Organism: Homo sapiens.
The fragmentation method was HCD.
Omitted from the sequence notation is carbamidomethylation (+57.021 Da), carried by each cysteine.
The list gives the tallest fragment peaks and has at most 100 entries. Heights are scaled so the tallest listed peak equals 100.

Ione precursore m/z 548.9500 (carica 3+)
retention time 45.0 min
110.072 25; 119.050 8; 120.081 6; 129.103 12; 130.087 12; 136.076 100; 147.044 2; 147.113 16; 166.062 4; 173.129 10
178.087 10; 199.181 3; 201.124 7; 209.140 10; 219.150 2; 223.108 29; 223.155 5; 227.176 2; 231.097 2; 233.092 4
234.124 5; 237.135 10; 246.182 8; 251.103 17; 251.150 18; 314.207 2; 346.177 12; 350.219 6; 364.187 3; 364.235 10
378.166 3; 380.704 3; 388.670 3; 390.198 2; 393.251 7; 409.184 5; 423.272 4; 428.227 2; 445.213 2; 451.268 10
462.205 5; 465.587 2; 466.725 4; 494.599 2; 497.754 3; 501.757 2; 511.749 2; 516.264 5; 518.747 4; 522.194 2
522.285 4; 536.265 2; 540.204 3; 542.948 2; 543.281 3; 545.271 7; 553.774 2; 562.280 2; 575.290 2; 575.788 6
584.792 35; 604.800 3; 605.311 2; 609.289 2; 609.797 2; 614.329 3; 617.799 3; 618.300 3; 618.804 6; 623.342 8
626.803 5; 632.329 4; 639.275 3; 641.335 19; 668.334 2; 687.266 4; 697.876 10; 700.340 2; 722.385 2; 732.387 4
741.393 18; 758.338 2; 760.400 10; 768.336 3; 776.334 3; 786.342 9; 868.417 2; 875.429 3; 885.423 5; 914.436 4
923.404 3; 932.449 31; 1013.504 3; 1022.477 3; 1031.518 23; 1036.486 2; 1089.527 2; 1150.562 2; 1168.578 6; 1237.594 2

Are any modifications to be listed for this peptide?
No reportable modification.

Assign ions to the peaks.
| m/z | ion |
|---|---|
| 147.11 | y1 |
| 246.18 | y2 |
| 393.25 | y3 |
| 623.34 | y5 |
| 760.40 | y6 |
| 380.70 | y6^2+ |
| 875.43 | y7 |
| 932.45 | y8 |
| 466.73 | y8^2+ |
| 1031.52 | y9 |
| 516.26 | y9^2+ |
| 1168.58 | y10 |
| 584.79 | y10^2+ |
| 641.34 | y11^2+ |
| 697.88 | y12^2+ |
| 465.59 | y12^3+ |
| 741.39 | y13^2+ |
| 494.60 | y13^3+ |
| 251.10 | b2 |
| 364.19 | b3 |
| 614.33 | b5 |
| 562.28 | b10^2+ |
| 626.80 | b11^2+ |
| 700.34 | b12^2+ |
| 129.10 | y1-H2O |
| 130.09 | y1-NH3 |
| 914.44 | y8-H2O |
| 1013.50 | y9-H2O |
| 1150.56 | y10-H2O |
| 575.79 | y10-H2O^2+ |
| 632.33 | y11-H2O^2+ |
| 732.39 | y13-H2O^2+ |
| 233.09 | b2-H2O |
| 346.18 | b3-H2O |
| 617.80 | b11-H2O^2+ |
| 223.11 | a2 |
| 542.95 | precursor-H2O^3+ |
| 543.28 | precursor-NH3^3+ |
| 173.13 | int(SI-CO) |
| 199.18 | int(IL-CO) |
| 201.12 | int(SI) |
| 209.14 | int(HV-CO) |
| 223.16 | int(LH-CO) |
| 227.18 | int(IL) |
| 231.10 | int(TE) |
| 237.14 | int(HV) |
| 251.15 | int(LH) |
| 314.21 | int(SIL) |
| 350.22 | int(LHV) |
| 364.24 | int(ILH) |
| 378.17 | int(TEF) |
| 409.18 | int(HVGD) |
| 451.27 | int(SILH) |
| 110.07 | immonium H |
| 120.08 | immonium F |
| 136.08 | immonium Y |
| 618.30 | b11-H2O^2+ M+1 |

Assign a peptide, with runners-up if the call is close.
YSILHVGDHTEFVK
Conf.: near certain